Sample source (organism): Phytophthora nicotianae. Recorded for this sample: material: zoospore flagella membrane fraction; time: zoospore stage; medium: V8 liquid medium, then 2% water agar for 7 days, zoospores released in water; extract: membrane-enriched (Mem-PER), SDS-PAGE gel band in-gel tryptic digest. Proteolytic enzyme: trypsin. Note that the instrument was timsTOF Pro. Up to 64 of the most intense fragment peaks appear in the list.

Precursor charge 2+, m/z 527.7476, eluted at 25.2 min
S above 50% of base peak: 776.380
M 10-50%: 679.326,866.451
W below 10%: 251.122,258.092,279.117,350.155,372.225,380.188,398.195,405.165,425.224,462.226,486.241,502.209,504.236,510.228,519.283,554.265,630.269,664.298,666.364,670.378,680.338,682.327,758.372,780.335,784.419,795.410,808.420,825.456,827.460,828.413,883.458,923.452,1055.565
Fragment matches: 251.12 (a2) | 258.09 (internal PC[Carbamidomethyl]) | 279.12 (b2) | 372.23 (y3) | 462.23 (y7 2+) | 630.27 (internal PC[Carbamidomethyl]FPQ) | 679.33 (y5) | 776.38 (y6) | 780.34 (b6) | 923.45 (y7)
Possible peptides:
1. MFPC[Carbamidomethyl]FPQK 0.99
Formula: C49H71N11O11S2 | Calculated mass: 1053.4776 Da | Bond coverage: 5 of 7 | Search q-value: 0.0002 | Observed mass: 1053.481 Da | Order taken from the database: C4-F5, Q7-K8